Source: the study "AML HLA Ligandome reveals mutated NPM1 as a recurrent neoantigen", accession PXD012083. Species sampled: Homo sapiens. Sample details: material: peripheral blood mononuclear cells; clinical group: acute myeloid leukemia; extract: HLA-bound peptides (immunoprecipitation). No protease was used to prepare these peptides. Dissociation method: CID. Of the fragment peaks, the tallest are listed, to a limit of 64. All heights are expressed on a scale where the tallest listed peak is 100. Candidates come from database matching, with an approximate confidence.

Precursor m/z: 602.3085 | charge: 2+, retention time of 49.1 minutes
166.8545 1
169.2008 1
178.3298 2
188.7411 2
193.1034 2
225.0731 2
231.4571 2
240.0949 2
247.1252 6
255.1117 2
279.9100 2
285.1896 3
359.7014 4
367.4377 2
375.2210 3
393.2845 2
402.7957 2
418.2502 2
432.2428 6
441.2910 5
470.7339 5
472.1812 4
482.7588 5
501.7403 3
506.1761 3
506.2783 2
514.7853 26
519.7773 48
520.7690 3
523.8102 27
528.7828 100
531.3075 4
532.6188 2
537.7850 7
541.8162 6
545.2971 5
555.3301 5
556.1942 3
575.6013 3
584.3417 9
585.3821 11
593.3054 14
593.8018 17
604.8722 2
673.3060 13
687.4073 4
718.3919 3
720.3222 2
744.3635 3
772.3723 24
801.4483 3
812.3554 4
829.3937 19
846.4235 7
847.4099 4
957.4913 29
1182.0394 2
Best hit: (pyro)-QQYNRVGKVE
Probability correct: 0.99
Chemical formula: C52H82N16O17; Theoretical neutral mass: 1202.6044 Da; Precursor error: -1.6 ppm; Backbone bonds with an ion: 8 of 9; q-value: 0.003; Protein: Talin-1 (TLN1, Q9Y490); Protein positions: 434-443; Precursor neutral mass: 1202.602 Da
Assignments: 240.0949 is b2, 247.1252 is y2, 285.1896 is int. VGK, 375.2210 is y3, 432.2428 is y4, 441.2910 is int. RVGK, 470.7339 is b8-17^2, 482.7588 is y8^2, 519.7773 is b9-18^2, 528.7828 is b9^2, 531.3075 is y5, 537.7850 is y9-18^2, 593.3054 is parent-18^2, 593.8018 is parent-17^2, 673.3060 is b5, 687.4073 is y6, 772.3723 is b6, 801.4483 is y7, 812.3554 is b7-17, 829.3937 is b7, 957.4913 is b8